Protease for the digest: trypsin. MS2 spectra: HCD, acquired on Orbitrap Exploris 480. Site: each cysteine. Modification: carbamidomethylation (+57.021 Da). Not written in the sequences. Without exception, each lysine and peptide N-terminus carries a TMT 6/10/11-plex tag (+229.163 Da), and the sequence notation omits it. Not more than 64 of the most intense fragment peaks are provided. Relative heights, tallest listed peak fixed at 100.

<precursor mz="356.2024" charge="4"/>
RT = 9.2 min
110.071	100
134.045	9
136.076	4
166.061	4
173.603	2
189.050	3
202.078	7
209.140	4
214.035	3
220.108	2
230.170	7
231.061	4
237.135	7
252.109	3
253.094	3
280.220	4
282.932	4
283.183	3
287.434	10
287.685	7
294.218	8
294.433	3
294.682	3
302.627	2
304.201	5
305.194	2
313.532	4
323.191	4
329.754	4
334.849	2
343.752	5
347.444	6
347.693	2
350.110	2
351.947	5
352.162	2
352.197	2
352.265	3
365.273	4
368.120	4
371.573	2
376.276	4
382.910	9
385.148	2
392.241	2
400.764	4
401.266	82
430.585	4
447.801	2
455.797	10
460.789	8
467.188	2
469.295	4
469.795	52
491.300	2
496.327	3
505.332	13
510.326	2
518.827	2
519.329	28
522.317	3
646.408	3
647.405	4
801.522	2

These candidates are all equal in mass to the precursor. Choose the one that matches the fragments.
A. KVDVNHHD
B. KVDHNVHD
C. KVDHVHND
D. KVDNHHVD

C, namely KVDHVHND.

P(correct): 99%
Peak identities:
110.071	imm(H)
134.045	y1
209.140	internal-HV-CO
230.170	whole tag
231.061	y2-NH3
237.135	internal-HV
252.109	internal-HN
253.094	internal-DH
294.218	b1^2+
302.627	y5-NH3^2+
313.532	b4^3+
343.752	b2^2+
351.947	prec-NH3^4+
352.162	internal-VDH
352.197	prec-NH3^4+ 13C
368.120	y3-NH3
385.148	y3
392.241	b6^3+
401.266	b3^2+
460.789	b4-H2O^2+
467.188	y4-NH3
469.795	b4^2+
510.326	b5-H2O^2+
519.329	b5^2+
801.522	b3